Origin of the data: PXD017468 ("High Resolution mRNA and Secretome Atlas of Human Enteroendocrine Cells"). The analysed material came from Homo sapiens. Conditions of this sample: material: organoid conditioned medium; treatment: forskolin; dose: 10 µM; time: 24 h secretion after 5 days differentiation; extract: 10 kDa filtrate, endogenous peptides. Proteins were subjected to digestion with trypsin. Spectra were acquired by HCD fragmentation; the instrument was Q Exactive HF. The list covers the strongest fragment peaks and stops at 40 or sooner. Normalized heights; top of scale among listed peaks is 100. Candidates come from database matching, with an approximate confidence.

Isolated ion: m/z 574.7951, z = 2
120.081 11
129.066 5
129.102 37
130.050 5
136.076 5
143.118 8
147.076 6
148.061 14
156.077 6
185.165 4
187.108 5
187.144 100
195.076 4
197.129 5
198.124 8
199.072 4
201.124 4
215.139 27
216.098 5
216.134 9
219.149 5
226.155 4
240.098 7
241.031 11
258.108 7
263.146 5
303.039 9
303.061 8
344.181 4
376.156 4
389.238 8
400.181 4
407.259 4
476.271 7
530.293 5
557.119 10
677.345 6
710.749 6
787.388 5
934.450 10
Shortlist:
  TLEQSNSKLE (0.99)
Modifications: none; Chemical formula: C47H81N13O20; Calculated mass: 1147.5721 Da; Intensity explained: 57%; Bonds covered: 6 of 9; Protein: Keratin, type I cytoskeletal 20 (KRT20, P35900); Residues: 90-99; Protein's organism: Homo sapiens; Observed mass: 1147.576 Da; Specificity: one end was not made by the enzyme; Order not shown by the fragments: T1-L2, S5-N6, K8-L9
Peak labels: y1 148.061, y3 389.238, y4 476.271, y6 677.345, y8 934.450, b2 215.139, b3 344.181, y1-H2O 130.050, y7-H2O 787.388, b2-H2O 197.129, a2 187.144, internal SK-H2O 198.124, internal QS 216.098, internal SK 216.134, internal EQ-H2O 240.098, internal EQ 258.108